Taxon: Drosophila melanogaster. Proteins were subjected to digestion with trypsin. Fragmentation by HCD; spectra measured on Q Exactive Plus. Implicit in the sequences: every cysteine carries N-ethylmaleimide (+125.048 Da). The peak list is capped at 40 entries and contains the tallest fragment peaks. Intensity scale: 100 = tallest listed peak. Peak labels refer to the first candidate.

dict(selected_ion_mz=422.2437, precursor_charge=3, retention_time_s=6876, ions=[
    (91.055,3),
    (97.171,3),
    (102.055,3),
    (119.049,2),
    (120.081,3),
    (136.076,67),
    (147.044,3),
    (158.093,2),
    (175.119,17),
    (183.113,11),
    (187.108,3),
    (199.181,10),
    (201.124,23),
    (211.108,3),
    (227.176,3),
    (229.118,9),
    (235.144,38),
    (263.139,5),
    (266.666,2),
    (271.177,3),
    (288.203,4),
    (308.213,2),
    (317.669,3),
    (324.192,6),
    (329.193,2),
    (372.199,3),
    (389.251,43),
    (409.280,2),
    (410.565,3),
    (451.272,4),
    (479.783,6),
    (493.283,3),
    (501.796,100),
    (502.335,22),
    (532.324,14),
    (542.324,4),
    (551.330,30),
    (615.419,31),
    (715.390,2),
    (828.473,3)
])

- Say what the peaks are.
  - y1, 175.119
- y2, 288.203
- y4, 532.324
- y4^2+, 266.666
- y7^2+, 451.272
- y8^2+, 501.796
- y9^2+, 551.330
- b2, 263.139
- b5^2+, 317.669
- y1-17, 158.093
- y2-17, 271.177
- y8-17^2+, 493.283
- y9-18^2+, 542.324
- b6-18, 715.390
- a2, 235.144
- internal-VT-18, 183.113
- internal-VT, 201.124
- internal-TNR, 372.199
- Imm-F, 120.081
- Imm-Y, 136.076

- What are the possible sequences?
  YVTNRVPFLR
Confidence: firm

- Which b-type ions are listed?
  b2 and b5.

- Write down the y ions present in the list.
  y1, y2, y4, y7, y8 and y9.